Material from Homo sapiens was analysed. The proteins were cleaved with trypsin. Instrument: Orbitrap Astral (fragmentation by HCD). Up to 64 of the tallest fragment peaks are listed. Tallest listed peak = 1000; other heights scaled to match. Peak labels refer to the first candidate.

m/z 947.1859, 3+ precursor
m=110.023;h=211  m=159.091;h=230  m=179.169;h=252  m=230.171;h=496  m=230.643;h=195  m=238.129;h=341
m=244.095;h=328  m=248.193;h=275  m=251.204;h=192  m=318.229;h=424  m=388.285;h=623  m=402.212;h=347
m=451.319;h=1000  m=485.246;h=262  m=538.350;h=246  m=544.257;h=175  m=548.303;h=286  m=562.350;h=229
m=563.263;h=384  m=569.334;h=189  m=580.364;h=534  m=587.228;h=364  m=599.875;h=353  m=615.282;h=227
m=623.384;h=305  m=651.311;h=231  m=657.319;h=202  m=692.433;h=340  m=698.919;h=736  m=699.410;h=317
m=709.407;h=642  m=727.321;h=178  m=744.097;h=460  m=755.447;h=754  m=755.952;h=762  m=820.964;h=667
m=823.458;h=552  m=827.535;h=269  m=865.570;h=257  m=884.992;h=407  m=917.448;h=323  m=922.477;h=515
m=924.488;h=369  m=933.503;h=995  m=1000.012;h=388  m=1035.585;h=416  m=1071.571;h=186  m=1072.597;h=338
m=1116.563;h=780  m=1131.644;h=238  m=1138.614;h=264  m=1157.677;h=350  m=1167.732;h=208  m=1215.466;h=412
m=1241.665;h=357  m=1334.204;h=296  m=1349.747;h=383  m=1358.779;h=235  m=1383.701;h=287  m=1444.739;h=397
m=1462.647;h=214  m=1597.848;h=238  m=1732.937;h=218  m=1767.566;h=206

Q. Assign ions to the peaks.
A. 451.319 -> y1, 562.350 -> y2-H2O, 580.364 -> y2, 657.319 -> y8-NH3++, 698.919 -> b7++, 709.407 -> y3, 755.447 -> b8++, 755.952 -> b8++ isotope, 820.964 -> b9++, 823.458 -> y4, 865.570 -> b2, 884.992 -> b10++, 924.488 -> y5, 1071.571 -> y6, 1597.848 -> y11

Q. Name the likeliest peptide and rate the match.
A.
1. [TMTpro]-QK[TMTpro]FETPGIMQFTNEEK[TMTpro] (confidence 0.99)

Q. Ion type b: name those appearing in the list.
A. b2, b7, b8, b9 and b10.

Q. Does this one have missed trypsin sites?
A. After K2; 1 in total.